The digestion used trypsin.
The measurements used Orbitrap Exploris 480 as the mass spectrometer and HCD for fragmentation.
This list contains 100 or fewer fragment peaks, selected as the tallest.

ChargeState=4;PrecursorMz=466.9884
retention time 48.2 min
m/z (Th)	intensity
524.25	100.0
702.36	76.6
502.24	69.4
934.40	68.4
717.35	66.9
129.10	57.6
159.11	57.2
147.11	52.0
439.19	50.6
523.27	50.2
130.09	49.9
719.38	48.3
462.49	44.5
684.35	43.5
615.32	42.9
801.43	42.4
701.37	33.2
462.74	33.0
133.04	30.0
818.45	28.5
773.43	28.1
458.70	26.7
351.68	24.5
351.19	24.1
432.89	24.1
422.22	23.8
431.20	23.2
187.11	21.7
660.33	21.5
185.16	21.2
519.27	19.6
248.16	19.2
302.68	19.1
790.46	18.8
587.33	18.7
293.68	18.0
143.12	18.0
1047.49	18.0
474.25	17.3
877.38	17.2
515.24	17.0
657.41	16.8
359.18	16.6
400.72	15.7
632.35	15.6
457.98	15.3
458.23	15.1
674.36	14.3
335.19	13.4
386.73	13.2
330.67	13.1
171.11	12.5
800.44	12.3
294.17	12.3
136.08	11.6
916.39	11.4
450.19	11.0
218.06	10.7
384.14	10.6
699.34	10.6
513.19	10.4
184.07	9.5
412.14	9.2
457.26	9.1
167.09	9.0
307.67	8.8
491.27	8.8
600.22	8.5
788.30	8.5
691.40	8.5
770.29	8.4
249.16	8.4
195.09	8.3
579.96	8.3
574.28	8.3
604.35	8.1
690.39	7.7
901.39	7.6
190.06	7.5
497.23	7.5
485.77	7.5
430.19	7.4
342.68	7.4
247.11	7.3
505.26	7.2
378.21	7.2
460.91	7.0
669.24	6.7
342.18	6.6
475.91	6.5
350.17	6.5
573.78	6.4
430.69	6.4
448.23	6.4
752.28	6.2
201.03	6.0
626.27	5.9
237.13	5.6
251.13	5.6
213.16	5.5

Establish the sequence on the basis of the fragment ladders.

Given a precursor m/z of 466.9884 and a charge of 4+, the neutral mass equals 1863.924 Da.

y ladder as read from the C-terminus, with water plus a proton (19.018) as the base:
y1 147.11: +128.09 = K
y2 248.16: +101.05 = T
y3 335.19: +87.03 = S
y4 422.22: +87.03 = S
y5 523.27: +101.05 = T
y6 660.33: +137.06 = H
y7 717.35: +57.02 = G
y8 877.38: +160.03 = C(+57.02)
y9 934.40: +57.02 = G
y10 1047.49: +113.09 = L/I
Going from the last y ion to the whole peptide (MH+): 817.44 = a gap (residues unknown)

b fragments, read from the N-terminus, starting with one proton (1.007):
b? 448.23: +447.22 = a gap (residues unknown)
b? 519.27: +71.04 = A
b? 632.35: +113.08 = L/I
b? 719.38: +87.03 = S
b? 818.45: +99.07 = V

What the steps support is [447.22 Da]ALSVLGC(+57.02)GHTSSTK; they leave the rest open. L = Leu or Ile.

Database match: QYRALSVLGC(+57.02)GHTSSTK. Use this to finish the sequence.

QYR accounts for the 447.22 gap (calc. 447.223).
Total: 1863.926 Da calculated, 1863.924 Da from the precursor.

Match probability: 99%
Interpreted peaks: {"129.10": "y1-H2O", "130.09": "y1-NH3", "133.04": "imm C(cam)", "136.08": "imm Y", "143.12": "int. LG-CO", "147.11": "y1", "159.11": "int. SV-CO", "167.09": "int. GH-CO", "171.11": "int. LG", "185.16": "int. VL-CO", "187.11": "int. SV", "190.06": "int. GC(+57.02)-CO", "195.09": "int. GH", "213.16": "int. VL", "218.06": "int. GC(+57.02)", "248.16": "y2", "251.13": "b4-H2O^2+", "307.67": "b5-H2O^2+", "330.67": "y6^2+", "335.19": "y3", "350.17": "y7-H2O^2+", "351.19": "b6-H2O^2+", "351.68": "b6-NH3^2+", "359.18": "y7^2+", "400.72": "b7-H2O^2+", "412.14": "int. GC(+57.02)GH", "422.22": "y4", "430.19": "y8-H2O^2+", "430.69": "y8-NH3^2+", "431.20": "b3-NH3", "439.19": "y8^2+", "448.23": "b3", "457.26": "b8-H2O^2+", "458.70": "y9-H2O^2+", "462.49": "precursor-H2O^4+", "462.74": "precursor-NH3^4+", "485.77": "b9-H2O^2+", "491.27": "a4", "502.24": "b4-NH3", "505.26": "y5-H2O", "515.24": "y10-H2O^2+", "519.27": "b4", "523.27": "y5", "524.25": "y10^2+", "573.78": "y11^2+", "574.28": "y11^2+ 13C", "604.35": "a5", "615.32": "b5-NH3", "632.35": "b5", "660.33": "y6", "699.34": "y7-H2O", "701.37": "b6-H2O", "702.36": "b6-NH3", "717.35": "y7", "719.38": "b6", "790.46": "a7", "800.44": "b7-H2O", "801.43": "b7-NH3", "818.45": "b7", "877.38": "y8", "916.39": "y9-H2O", "934.40": "y9", "1047.49": "y10"}